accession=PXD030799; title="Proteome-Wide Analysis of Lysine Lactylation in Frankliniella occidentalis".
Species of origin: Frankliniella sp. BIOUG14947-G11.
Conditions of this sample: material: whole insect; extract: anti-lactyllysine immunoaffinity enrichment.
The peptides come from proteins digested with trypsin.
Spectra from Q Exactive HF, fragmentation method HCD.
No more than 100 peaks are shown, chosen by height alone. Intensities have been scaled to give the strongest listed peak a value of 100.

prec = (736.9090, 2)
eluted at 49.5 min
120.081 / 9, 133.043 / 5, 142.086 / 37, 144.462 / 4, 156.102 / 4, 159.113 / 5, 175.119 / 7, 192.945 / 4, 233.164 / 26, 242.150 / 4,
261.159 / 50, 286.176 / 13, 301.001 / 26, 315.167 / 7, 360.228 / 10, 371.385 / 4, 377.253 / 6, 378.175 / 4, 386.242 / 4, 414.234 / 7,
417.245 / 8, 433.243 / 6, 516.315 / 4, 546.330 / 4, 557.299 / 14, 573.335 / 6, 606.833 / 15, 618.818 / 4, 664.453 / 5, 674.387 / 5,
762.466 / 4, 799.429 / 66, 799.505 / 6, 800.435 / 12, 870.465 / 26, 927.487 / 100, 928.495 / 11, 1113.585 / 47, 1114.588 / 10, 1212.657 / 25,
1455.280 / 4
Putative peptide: LFVK(+58.01)GAPEGVLER
ID confidence: 0.75
Precursor neutral mass: 1471.803 Da
Peaks accounted for: 120.081 Imm-F, 175.119 y1+, 233.164 a2+, 261.159 b2+, 286.176 int. VK(+58.01), 315.167 int. K(+58.01)GA, 360.228 b3+, 414.234 int. VK(+58.01)GA, 417.245 y3+, 433.243 int. FVK(+58.01), 516.315 y4+, 546.330 b4+, 557.299 y10++, 573.335 y5+, 606.833 y11++, 674.387 b6+, 799.429 y7+, 800.435 y7+ isotope, 870.465 y8+, 927.487 y9+, 928.495 y9+ isotope, 1113.585 y10+, 1114.588 y10+ isotope, 1212.657 y11+